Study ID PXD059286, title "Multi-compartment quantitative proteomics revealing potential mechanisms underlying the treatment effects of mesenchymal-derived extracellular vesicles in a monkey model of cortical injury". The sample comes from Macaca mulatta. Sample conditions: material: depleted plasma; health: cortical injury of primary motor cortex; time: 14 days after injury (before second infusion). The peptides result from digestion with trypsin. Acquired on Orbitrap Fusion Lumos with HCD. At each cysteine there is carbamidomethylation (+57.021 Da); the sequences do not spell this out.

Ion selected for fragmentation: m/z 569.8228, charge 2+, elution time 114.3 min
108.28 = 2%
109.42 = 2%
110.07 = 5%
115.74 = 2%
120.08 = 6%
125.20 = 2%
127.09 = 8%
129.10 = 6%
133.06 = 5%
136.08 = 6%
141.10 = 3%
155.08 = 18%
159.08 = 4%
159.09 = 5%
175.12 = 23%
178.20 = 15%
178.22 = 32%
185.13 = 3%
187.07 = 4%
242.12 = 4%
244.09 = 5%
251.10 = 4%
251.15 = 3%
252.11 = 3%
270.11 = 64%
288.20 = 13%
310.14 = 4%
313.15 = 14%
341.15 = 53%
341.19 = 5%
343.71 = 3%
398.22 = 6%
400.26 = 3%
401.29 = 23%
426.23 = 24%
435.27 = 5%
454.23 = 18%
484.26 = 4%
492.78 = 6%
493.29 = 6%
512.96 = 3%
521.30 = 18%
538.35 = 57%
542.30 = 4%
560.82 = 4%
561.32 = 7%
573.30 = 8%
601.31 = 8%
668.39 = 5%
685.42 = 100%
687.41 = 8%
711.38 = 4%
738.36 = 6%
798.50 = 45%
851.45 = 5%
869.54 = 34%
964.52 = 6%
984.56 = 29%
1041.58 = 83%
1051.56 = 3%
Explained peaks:
* 175.12 = y1
* 288.20 = y2
* 401.29 = y3
* 538.35 = y4
* 685.42 = y5
* 798.50 = y6
* 869.54 = y7
* 435.27 = y7++
* 984.56 = y8
* 492.78 = y8++
* 1041.58 = y9
* 521.30 = y9++
* 155.08 = b2
* 270.11 = b3
* 341.15 = b4
* 454.23 = b5
* 738.36 = b7
* 851.45 = b8
* 964.52 = b9
* 668.39 = y5-NH3
* 127.09 = a2
* 242.12 = a3
* 313.15 = a4
* 426.23 = a5
* 560.82 = p-H2O++
* 159.08 = internal DA-CO
* 187.07 = internal DA
* 244.09 = internal GDA
* 251.15 = internal HL
* 398.22 = internal LFH
* 110.07 = Imm-H
* 120.08 = Imm-F
* 493.29 = y8++ iso1
Interpretation: PGDALFHLLR [high, 99%]
Molecular formula: C53H83N15O13
Calculated mass: 1137.6295 Da
Error: +1.4 ppm
Explained intensity: 82%
Cleavages seen: 9 of 9
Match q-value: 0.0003
Cleavage: one end was not made by the enzyme